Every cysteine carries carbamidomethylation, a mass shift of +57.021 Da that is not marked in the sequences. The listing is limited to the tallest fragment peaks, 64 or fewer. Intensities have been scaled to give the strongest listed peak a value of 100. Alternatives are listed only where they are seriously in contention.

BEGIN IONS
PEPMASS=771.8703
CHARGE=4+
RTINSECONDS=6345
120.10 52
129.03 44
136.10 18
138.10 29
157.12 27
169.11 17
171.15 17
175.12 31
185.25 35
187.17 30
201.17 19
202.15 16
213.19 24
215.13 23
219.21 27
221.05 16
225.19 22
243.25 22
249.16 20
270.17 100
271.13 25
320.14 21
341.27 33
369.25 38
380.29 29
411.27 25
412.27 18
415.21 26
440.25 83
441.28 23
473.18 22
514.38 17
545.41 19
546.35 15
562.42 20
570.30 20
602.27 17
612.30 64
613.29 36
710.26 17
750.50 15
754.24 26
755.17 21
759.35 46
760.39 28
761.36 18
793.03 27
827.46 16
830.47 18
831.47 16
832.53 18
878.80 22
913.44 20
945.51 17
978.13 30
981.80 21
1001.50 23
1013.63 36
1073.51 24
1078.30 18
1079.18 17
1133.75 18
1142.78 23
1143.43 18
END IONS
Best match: GVIVAM(ox)TLEEAEAAVHDM(ox)LAGNAFGDAGHR [firm, 99%]
Molecular formula: C130H206N38O45S2
Error: +2.6 ppm
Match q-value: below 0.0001
Measured neutral mass: 3083.452 Da
Order not fixed by the main ion series: G1-I3, V4-L8, A13-V15, H16-A20, G21-N22, G25-H29
Peak assignments: 120.10 F immonium | 129.03 a2 | 157.12 b2 or y1-18 | 175.12 y1 | 185.25 y3^2 or b4^2 | 270.17 b3 | 341.27 a4 | 369.25 b4 or y3 | 380.29 y7^2 | 440.25 y4 or b5 | 612.30 y6 | 759.35 y7 | 760.39 y7 iso1 | 793.03 y15^2 | 830.47 y8 | 913.44 y18^2 | 978.13 y19^2 | 1001.50 y10 | 1013.63 y20^2 | 1078.30 y21^2 | 1142.78 y22^2

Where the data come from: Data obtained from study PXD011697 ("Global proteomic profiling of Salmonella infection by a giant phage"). This sample is of Salmonella phage SPN3US origin. Conditions of this sample: material: cells; medium: M9CA medium with glucose. Proteins were proteolysed with trypsin. MS used: Orbitrap Fusion Lumos. Fragment tolerance: 0.5 m/z.